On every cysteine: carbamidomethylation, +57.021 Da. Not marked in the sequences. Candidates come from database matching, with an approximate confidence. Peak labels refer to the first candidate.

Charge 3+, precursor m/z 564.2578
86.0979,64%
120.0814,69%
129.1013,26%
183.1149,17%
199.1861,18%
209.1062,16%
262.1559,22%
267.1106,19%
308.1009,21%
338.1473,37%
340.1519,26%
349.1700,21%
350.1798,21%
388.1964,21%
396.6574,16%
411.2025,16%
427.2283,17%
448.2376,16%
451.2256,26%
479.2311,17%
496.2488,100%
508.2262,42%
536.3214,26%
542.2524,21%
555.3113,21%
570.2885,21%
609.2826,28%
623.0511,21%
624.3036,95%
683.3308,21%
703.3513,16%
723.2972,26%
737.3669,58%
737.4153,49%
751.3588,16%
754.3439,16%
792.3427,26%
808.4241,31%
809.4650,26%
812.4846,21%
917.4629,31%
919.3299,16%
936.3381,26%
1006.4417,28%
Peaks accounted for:
262.1559,y2 +SR
496.2488,y4 +FS
624.3036,y5 +Q
808.4241,y7 +AL
308.1009,b2 +CF
508.2262,b4 +VT
723.2972,b6 +TN
479.2311,y4-NH3
683.3308,y12-H2O^2
86.0979,imm(L/I)
120.0814,imm(F)
Candidate: CFVTTNCALQFSSR
ID confidence: 0.90
Could also be: none close
PTMs: only the fixed ones
Chemical formula: C71H111N21O23S2
Theoretical neutral mass: 1689.7603 Da
Explained intensity: 40%
Bonds covered: 7 of 13
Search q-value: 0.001
Protein's organism: Homo sapiens
Order not shown by the fragments: C1-F2, V3-T4, T5-N6, A8-L9, F11-S12, S13-R14

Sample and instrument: Species: Homo sapiens. Deep single-shot proteome profiling of a human induced pluripotent stem cell line using a two-meter monolithic silica C18 capillary column without prefractionation. There are no experimental groups; runs appear to be repeated analyses of three samples. Proteins were proteolysed with trypsin. The instrument used was TripleTOF 5600.